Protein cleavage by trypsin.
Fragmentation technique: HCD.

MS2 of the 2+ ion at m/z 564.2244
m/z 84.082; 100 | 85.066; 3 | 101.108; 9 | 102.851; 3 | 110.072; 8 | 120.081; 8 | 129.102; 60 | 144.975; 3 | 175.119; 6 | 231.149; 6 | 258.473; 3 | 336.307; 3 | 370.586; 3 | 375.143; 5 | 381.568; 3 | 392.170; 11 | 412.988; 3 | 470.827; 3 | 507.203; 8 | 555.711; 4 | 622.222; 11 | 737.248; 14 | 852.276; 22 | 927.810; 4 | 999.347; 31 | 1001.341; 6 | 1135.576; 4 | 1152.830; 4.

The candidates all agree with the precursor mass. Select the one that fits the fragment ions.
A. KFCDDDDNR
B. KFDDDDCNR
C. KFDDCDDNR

Option B. The b and y ions that match come to 4 for A, 7 for B and 5 for C.

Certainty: 0.99
Fragment annotation: imm(K-NH3) at 84.08 | a1 at 101.11 | imm(F) at 120.08 | y1 at 175.12 | y3-NH3 at 375.14 | y3 at 392.17 | y4 at 507.20 | parent-NH3++ at 555.71 | y5 at 622.22 | y6 at 737.25 | y7 at 852.28 | y8 at 999.35